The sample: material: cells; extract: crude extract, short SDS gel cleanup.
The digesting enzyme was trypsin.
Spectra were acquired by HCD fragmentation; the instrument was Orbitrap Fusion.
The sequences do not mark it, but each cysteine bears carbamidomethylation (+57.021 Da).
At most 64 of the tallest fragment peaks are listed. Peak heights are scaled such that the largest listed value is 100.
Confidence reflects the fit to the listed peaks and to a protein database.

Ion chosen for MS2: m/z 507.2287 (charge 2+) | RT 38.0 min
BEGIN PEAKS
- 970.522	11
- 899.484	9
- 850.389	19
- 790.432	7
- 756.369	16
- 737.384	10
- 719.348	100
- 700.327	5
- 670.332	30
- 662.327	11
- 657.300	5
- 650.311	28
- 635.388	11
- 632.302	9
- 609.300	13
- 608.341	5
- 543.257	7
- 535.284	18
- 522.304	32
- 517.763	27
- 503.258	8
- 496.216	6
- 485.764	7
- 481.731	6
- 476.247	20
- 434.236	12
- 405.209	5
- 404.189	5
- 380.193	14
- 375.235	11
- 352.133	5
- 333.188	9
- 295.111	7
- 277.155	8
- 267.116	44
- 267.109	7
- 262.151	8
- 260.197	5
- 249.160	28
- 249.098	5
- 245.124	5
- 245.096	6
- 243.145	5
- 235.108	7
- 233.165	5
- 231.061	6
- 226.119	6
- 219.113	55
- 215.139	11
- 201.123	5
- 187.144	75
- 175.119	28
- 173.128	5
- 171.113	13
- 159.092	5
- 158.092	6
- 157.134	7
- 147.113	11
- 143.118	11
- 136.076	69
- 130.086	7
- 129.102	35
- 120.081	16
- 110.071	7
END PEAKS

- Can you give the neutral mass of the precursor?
  The expression (m/z − 1.00728) × 2 evaluates to 1012.443 Da.

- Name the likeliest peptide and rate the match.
  YMGWATER
Certainty: 0.99
Runners-up: none

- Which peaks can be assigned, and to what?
  175.119 y1
405.209 y3
476.247 y4
662.327 y5
719.348 y6
850.389 y7
295.111 b2
352.133 b3
158.092 y1-NH3
267.116 a2
136.076 imm Y
159.092 imm W

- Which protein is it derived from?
  Menaquinone biosynthesis decarboxylase (CFH80_02250, A0A2D3W6E6, Sulfurospirillum cavolei), residues 323 to 330; it is shared, with other genes numbering 1.

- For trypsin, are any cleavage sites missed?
  Zero.